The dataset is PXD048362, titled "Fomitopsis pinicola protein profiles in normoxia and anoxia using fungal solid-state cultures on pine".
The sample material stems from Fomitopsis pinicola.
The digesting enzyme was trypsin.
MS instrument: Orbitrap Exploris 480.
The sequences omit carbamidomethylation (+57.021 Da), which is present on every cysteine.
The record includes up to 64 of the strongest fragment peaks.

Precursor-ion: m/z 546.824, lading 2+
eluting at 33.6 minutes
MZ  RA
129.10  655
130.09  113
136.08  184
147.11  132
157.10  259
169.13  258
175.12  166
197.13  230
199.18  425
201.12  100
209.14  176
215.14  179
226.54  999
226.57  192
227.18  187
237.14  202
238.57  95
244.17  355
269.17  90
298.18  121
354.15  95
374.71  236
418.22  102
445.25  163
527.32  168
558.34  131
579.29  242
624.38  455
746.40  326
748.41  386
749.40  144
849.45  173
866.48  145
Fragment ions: y1+ +K (147.11); y2+ +P (244.17); y5+ +PSV (527.32); y6+ +P (624.38); y8+ +QN (866.48); b2+ +LL (227.18); y1-H2O+ (129.10); y1-NH3+ (130.09); y8-NH3+ (849.45); a2+ (199.18)
Sequence: LLQNPPSVPK - firm, 99%
PTMs: none; Formula: C50H85N13O14; Calculated mass: 1091.6339 Da; Explained intensity: 36%; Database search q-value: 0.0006; Observed mass: 1091.633 Da; Residues whose order the peaks leave open: Q3-N4, P6-V8